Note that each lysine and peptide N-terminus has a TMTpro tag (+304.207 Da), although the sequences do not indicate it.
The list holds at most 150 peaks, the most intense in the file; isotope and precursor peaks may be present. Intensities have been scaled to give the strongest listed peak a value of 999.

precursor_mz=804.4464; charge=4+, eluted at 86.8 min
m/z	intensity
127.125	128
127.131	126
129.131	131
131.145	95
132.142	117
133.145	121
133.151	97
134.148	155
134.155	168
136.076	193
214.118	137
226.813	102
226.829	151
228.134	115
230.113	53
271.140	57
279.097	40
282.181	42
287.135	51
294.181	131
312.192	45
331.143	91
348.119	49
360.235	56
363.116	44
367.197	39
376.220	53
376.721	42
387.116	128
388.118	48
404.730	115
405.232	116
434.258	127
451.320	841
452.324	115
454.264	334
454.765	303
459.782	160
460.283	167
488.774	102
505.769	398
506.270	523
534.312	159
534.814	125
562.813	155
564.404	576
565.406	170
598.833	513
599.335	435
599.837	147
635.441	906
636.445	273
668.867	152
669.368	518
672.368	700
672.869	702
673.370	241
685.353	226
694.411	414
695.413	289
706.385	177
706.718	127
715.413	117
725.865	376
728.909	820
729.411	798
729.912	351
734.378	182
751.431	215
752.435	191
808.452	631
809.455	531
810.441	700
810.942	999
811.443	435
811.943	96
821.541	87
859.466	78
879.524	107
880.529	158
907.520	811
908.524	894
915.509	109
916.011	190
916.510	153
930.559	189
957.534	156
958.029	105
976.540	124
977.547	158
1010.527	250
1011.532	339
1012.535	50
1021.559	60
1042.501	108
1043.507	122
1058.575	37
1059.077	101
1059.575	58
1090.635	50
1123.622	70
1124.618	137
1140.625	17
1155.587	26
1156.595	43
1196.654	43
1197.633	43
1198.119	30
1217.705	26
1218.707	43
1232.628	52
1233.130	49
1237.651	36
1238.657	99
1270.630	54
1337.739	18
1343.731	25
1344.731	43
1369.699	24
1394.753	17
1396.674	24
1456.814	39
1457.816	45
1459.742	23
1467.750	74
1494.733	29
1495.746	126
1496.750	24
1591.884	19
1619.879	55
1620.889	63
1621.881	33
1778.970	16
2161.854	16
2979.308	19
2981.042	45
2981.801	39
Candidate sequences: {"SGTPIGIHEFIYPLTQGYDSVALK": "highly likely", "SGTPIGIHEFLYPLTQGYDSVALK": "less likely"}
I/L variants: identical fragment masses.
Modified residues: only the fixed ones; Calculated monoisotopic mass: 3213.7571 Da; Precursor mass error: -0.2 ppm; Bonds covered: 12 of 23; Protein match: Tyrosine--tRNA ligase (tyrS, Q6MNQ2); Position in protein: 162-185
Peak assignments for the leading candidate: 127.125 tag reporter, 127.131 tag reporter, 129.131 tag reporter, 131.145 tag reporter, 132.142 tag reporter, 133.145 tag reporter, 133.151 tag reporter, 134.148 tag reporter, 134.155 tag reporter, 136.076 imm. Y, 287.135 internal-TQG, 294.181 internal-TPI-H2O, 312.192 internal-TPI, 451.320 y1, 452.324 y1 13C, 459.782 y6-H2O++, 460.283 y6-H2O++ 13C, 534.312 b8++, 534.814 b8++ 13C, 564.404 y2, 565.406 y2 13C, 598.833 b9++, 599.335 b9++ 13C, 599.837 b9++ 13C2, 635.441 y3, 636.445 y3 13C, 672.368 b10++, 672.869 b10++ 13C, 673.370 b10++ 13C2, 728.909 b11++, 729.411 b11++ 13C, 729.912 b11++ 13C2, 810.441 b12++, 810.942 b12++ 13C, 811.443 b12++ 13C2, 811.943 b12++ 13C3, 821.541 y5, 915.509 b14++, 916.011 b14++ 13C, 916.510 b14++ 13C2, 930.559 b7, 1021.559 b16-NH3++, 1058.575 b17++, 1196.654 b9, 1232.628 b20-NH3++, 1233.130 b20-NH3++ 13C, 1343.731 b10, 1456.814 b11, 1457.816 b11 13C, 1591.884 a12, 1619.879 b12, 1620.889 b12 13C, 1621.881 b12 13C2

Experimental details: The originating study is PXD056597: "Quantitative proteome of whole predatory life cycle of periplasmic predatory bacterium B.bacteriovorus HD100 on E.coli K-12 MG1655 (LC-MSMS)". The sample was taken from Bdellovibrio bacteriovorus HD100. Sample details: strain: HD100 and K-12 MG1655; material: cell pellet; genotype: wild type; medium: Ca/HEPES buffer. Digestion: trypsin. Acquisition was done on Orbitrap Fusion Lumos.